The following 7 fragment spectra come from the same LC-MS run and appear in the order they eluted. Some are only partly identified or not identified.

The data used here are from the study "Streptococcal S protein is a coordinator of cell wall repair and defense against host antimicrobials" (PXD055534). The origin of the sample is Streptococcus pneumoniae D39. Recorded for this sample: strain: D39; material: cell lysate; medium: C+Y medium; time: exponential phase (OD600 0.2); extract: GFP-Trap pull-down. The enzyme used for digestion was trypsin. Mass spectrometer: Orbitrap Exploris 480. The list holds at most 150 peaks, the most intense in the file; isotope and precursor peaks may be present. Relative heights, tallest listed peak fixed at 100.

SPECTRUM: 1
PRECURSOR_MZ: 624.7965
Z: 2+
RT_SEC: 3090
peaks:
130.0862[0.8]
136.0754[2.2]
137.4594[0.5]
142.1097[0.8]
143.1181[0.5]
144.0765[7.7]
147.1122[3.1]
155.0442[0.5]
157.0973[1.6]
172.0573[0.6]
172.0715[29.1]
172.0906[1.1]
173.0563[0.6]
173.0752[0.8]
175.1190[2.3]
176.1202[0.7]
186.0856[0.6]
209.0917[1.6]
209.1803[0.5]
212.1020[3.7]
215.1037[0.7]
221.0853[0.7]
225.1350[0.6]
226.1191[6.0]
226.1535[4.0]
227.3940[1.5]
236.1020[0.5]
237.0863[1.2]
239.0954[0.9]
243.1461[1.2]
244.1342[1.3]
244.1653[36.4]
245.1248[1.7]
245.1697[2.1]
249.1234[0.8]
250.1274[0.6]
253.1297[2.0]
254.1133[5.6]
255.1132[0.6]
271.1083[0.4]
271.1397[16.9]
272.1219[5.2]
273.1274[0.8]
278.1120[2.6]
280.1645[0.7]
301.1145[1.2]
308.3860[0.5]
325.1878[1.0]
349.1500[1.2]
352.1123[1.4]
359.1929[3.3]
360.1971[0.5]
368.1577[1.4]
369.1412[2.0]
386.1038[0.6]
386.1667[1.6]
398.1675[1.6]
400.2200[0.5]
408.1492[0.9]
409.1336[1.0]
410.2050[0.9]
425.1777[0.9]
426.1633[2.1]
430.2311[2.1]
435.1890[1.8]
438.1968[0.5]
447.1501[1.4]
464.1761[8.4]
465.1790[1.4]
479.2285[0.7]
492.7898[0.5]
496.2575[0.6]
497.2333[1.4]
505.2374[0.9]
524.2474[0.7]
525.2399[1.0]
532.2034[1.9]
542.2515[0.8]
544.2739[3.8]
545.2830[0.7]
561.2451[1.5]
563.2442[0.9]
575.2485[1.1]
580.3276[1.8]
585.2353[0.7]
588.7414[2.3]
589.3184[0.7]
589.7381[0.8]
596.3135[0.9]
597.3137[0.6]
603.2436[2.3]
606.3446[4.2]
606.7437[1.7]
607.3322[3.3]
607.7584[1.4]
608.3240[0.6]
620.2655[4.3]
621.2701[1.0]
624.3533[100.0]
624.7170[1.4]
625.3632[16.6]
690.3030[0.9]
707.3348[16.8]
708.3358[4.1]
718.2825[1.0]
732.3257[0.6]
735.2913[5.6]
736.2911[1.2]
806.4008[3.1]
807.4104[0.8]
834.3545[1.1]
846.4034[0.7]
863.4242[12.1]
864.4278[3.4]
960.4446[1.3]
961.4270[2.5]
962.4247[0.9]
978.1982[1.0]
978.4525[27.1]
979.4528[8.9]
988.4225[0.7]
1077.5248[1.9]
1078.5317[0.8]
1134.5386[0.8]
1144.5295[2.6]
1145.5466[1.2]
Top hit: NGVDGVYNADPK
P(correct): 99%
Mass error: +0.2 ppm | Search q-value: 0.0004 | Protein match: Uridylate kinase (pyrH, Q04KY1) | Protein positions: 163-174 | Precursor neutral mass: 1247.578 Da
Assignments:
| m/z | ion |
|---|---|
| 147.11 | y1+ +K |
| 244.17 | y2+ +P |
| 359.19 | y3+ +D |
| 430.23 | y4+ +A |
| 544.27 | y5+ +N |
| 707.33 | y6+ +Y |
| 806.40 | y7+ +V |
| 863.42 | y8+ +G |
| 978.45 | y9+ +D |
| 1077.52 | y10+ +V |
| 1134.54 | y11+ +G |
| 172.07 | b2+ +NG |
| 271.14 | b3+ +V |
| 386.17 | b4+ +D |
| 542.25 | b6+ +GV |
| 130.09 | y1-NH3+ |
| 226.15 | y2-H2O+ |
| 690.30 | y6-NH3+ |
| 846.40 | y8-NH3+ |
| 960.44 | y9-H2O+ |
| 961.43 | y9-NH3+ |
| 155.04 | b2-NH3+ |
| 253.13 | b3-H2O+ |
| 254.11 | b3-NH3+ |
| 368.16 | b4-H2O+ |
| 369.14 | b4-NH3+ |
| 425.18 | b5-H2O+ |
| 426.16 | b5-NH3+ |
| 524.25 | b6-H2O+ |
| 144.08 | a2+ |
| 243.15 | a3+ |
| 157.10 | int GV |
| 173.06 | int DG |
| 186.09 | int NA |
| 215.10 | int VD |
| 272.12 | int GVD |
| 278.11 | int YN |
| 301.11 | int NAD |
| 349.15 | int YNA |
| 398.17 | int NADP |
| 435.19 | int DGVY |
| 464.18 | int YNAD |
| 136.08 | imm. Y |
| 173.08 | b2+ 13C |
| 245.17 | y2+ 13C |
| 273.13 | int GVD 13C |
| 360.20 | y3+ 13C |
| 465.18 | int YNAD 13C |
| 708.34 | y6+ 13C |
| 807.41 | y7+ 13C |
| 864.43 | y8+ 13C |
| 962.42 | y9-NH3+ 13C |
| 979.45 | y9+ 13C |
| 1078.53 | y10+ 13C |

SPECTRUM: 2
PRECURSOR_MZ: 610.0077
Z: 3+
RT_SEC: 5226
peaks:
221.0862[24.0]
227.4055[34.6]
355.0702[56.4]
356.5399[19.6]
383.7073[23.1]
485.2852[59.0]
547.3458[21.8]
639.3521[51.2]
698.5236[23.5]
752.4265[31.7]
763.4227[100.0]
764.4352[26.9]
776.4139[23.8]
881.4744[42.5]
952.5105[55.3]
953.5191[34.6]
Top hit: KPAQVDIEAISETTVVK
P(correct): 90%
Mass error: +1.3 ppm | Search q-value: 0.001 | Protein match: RNA-binding protein KhpB (kphB, A0A0H2ZPS7) | Protein positions: 46-62 | Precursor neutral mass: 1827.001 Da
Assignments:
| m/z | ion |
|---|---|
| 547.35 | y5+ |
| 763.42 | y7+ +SE |
| 639.35 | b6+ |
| 752.43 | b7+ +I |
| 881.47 | b8+ +E |
| 952.51 | b9+ +A |
| 953.52 | b9+ 13C |

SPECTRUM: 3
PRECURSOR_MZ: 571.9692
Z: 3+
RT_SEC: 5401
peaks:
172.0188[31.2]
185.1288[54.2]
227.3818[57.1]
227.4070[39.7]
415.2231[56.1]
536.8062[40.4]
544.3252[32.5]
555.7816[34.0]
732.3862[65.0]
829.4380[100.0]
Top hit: IAVLTSGGDAPGMNAAIR
P(correct): 60%
Precursor neutral mass: 1712.886 Da
Assignments:
| m/z | ion |
|---|---|
| 544.33 | y5+ |
| 732.39 | y7+ +GM |
| 829.44 | y8+ +P |
| 415.22 | y8++ |
| 185.13 | b2+ +IA |

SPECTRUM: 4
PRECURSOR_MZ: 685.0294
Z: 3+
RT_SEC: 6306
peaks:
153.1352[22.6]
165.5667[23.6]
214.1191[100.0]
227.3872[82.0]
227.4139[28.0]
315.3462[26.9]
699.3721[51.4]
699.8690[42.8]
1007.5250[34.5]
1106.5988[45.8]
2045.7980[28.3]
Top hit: VNIIDTPGHVDFTIEVQR
P(correct): 60%
Precursor neutral mass: 2052.066 Da
Assignments:
| m/z | ion |
|---|---|
| 1007.53 | y8+ |
| 1106.60 | y9+ +V |
| 699.37 | y12++ +PGH |
| 214.12 | b2+ +VN |
| 699.87 | y12++ 13C |

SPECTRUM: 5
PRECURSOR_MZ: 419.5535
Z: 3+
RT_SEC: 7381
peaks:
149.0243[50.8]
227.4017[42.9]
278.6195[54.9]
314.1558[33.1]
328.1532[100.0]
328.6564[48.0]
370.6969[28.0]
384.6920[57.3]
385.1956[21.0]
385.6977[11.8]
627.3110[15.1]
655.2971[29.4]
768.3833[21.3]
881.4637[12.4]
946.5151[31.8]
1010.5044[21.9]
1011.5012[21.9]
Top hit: [-17.0265]-QLVESDINSLR
P(correct): 60%
Precursor neutral mass: 1255.639 Da
Assignments:
| m/z | ion |
|---|---|
| 655.30 | b6+ |
| 768.38 | b7+ +I |

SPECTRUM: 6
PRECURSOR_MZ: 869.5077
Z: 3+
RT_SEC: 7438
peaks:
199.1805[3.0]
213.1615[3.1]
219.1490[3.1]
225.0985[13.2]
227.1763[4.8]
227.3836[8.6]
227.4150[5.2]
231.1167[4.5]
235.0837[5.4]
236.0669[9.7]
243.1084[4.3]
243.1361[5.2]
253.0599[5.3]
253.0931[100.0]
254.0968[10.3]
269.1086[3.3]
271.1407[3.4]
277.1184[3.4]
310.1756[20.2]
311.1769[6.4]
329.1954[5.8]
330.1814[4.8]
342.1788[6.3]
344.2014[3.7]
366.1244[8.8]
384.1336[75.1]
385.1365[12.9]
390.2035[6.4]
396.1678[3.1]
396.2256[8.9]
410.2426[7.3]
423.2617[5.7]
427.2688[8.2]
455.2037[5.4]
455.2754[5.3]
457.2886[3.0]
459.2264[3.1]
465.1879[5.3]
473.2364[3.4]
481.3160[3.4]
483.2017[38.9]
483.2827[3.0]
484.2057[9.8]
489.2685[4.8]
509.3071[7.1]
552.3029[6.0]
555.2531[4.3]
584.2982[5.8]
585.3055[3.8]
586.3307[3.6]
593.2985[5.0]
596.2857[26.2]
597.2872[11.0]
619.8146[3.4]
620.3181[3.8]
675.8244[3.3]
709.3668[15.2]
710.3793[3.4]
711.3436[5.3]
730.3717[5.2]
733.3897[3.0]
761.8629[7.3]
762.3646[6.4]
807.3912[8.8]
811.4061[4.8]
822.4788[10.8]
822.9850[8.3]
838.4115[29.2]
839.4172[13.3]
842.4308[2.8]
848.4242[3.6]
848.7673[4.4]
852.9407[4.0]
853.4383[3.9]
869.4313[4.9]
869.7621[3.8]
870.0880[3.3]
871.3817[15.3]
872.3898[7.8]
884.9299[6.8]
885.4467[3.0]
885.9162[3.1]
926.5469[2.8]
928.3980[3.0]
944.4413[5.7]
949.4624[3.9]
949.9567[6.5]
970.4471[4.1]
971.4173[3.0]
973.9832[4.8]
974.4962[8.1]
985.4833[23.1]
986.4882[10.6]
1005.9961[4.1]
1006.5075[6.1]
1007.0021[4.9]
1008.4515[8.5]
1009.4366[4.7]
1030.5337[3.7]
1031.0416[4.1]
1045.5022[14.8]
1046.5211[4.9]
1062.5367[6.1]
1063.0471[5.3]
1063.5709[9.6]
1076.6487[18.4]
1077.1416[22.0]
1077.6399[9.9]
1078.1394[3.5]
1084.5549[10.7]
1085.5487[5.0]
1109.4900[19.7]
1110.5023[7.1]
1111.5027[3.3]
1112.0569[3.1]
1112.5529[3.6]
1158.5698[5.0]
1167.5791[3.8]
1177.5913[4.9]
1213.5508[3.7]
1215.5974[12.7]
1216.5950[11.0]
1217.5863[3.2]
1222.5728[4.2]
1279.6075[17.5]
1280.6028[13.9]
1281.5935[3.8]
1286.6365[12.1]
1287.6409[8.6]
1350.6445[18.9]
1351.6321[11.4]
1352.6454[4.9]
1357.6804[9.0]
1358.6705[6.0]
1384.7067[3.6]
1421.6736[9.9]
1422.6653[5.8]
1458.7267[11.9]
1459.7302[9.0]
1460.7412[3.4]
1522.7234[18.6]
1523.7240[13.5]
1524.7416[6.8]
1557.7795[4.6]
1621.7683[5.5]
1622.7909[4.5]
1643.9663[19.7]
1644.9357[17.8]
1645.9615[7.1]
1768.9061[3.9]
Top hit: VGNALPLANIPVGTLIHNIELKPGR
P(correct): 60%
Precursor neutral mass: 2605.501 Da
Assignments:
| m/z | ion |
|---|---|
| 329.20 | y3+ +PGR |
| 457.29 | y4+ +K |
| 926.55 | y8+ |
| 1643.97 | y15+ |
| 822.48 | y15++ |
| 1076.65 | y20++ |
| 271.14 | b3+ +VGN |
| 342.18 | b4+ +A |
| 822.99 | y15++ 13C |
| 1077.14 | y20++ 13C |
| 1077.64 | y20++ 13C2 |
| 1078.14 | y20++ 13C3 |
Probable co-eluting peptide: DHMVLLEFVTAAGITHGM[+15.9949]DELYK [z=3] - b2+ 253.09, y2+ 310.18, b3+ 384.13, y3+ 423.26, b4+ 483.20, y4+ 552.30, b5+ 596.29, b7+ 838.41, b8+ 985.48, y8+ 1008.45, b9+ 1084.55, y11+ 1279.61, y12+ 1350.64, b13+ 1384.71, y13+ 1421.67, y14+ 1522.72

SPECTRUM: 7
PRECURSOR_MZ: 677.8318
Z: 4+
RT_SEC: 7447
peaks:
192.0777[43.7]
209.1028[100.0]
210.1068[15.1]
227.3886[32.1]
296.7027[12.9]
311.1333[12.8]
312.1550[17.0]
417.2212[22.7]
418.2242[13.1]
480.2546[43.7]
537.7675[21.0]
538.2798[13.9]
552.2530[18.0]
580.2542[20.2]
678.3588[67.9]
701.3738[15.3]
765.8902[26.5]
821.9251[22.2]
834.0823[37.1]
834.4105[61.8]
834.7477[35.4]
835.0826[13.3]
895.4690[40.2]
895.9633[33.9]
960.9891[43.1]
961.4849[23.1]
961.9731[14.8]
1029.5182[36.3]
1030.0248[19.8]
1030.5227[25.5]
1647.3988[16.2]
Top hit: AHPDVMHMFLQVLDDGRLTDGQGR
P(correct): 90%
Mass error: +0.8 ppm | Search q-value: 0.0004 | Protein match: ATP-dependent Clp protease ATP-binding subunit ClpE (clpE, P35594) | Protein positions: 564-587 | Precursor neutral mass: 2707.298 Da
Assignments:
| m/z | ion |
|---|---|
| 417.22 | y4+ |
| 480.25 | y9++ |
| 537.77 | y10++ +D |
| 821.93 | y15++ |
| 895.47 | y16++ +F |
| 960.99 | y17++ +M |
| 1029.52 | y18++ +H |
| 834.08 | y22+++ |
| 209.10 | b2+ +AH |
| 312.16 | int PDV |
| 580.25 | int PDVMH |
| 210.11 | b2+ 13C |
| 418.22 | y4+ 13C |
| 834.41 | y22+++ 13C |
| 834.75 | y22+++ 13C2 |
| 835.08 | y22+++ 13C3 |
| 895.96 | y16++ 13C |
| 961.48 | y17++ 13C |
| 1030.02 | y18++ 13C |
| 1030.52 | y18++ 13C2 |